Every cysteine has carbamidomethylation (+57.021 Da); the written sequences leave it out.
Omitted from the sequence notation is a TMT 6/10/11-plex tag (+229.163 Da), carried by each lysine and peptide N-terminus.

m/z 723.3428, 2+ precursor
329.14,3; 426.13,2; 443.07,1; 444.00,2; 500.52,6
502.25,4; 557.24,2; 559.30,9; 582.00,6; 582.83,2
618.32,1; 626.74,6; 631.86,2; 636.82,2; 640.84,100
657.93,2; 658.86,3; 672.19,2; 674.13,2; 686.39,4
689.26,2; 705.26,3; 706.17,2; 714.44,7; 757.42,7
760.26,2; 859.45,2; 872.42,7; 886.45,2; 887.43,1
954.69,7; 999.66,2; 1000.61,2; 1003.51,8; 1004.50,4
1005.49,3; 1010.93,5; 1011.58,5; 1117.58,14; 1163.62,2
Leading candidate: LEDVADMNYF
Match probability: 99%
Modifications: only the fixed ones
Chemical formula: C62[13C]4H97N12[15N]O21S
Matched intensity: 26%
Backbone bonds with an ion: 5 of 9
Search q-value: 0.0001
Protein match: Long-chain-fatty-acid--CoA ligase 5 (Acsl5, O88813)
Residues: 476-485
Protein's organism: Rattus norvegicus
Precursor neutral mass: 1444.671 Da
Peak annotations:
329.14,3 "y2"; 426.13,2 "?"; 443.07,1 "?"; 444.00,2 "?"; 500.52,6 "?"
502.25,4 "?"; 557.24,2 "?"; 559.30,9 "a3"; 582.00,6 "?"; 582.83,2 "?"
618.32,1 "?"; 626.74,6 "?"; 631.86,2 "?"; 636.82,2 "?"; 640.84,100 "?"
657.93,2 "?"; 658.86,3 "?"; 672.19,2 "?"; 674.13,2 "?"; 686.39,4 "b4"
689.26,2 "?"; 705.26,3 "?"; 706.17,2 "?"; 714.44,7 "precursor-H2O 2+"; 757.42,7 "b5"
760.26,2 "?"; 859.45,2 "?"; 872.42,7 "b6"; 886.45,2 "?"; 887.43,1 "?"
954.69,7 "?"; 999.66,2 "?"; 1000.61,2 "?"; 1003.51,8 "b7"; 1004.50,4 "b7 M+1"
1005.49,3 "?"; 1010.93,5 "?"; 1011.58,5 "?"; 1117.58,14 "b8"; 1163.62,2 "?"

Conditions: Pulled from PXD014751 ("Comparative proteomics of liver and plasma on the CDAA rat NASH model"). Organism(s): Rattus norvegicus. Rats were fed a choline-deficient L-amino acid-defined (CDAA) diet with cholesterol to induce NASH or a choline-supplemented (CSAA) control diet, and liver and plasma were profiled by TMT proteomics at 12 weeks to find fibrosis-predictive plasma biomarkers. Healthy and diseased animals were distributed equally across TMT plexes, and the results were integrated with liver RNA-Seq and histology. Sample details: strain: Han Wistar (RjHan:WI); time: 12 weeks on diet; diet: CDAA and CSAA animals mixed in one TMT plex. Digestion protease: trypsin. The instrument in this experiment was Orbitrap Fusion Lumos; ions were fragmented by CID. MS2 resolution: low (0.5 m/z tolerance).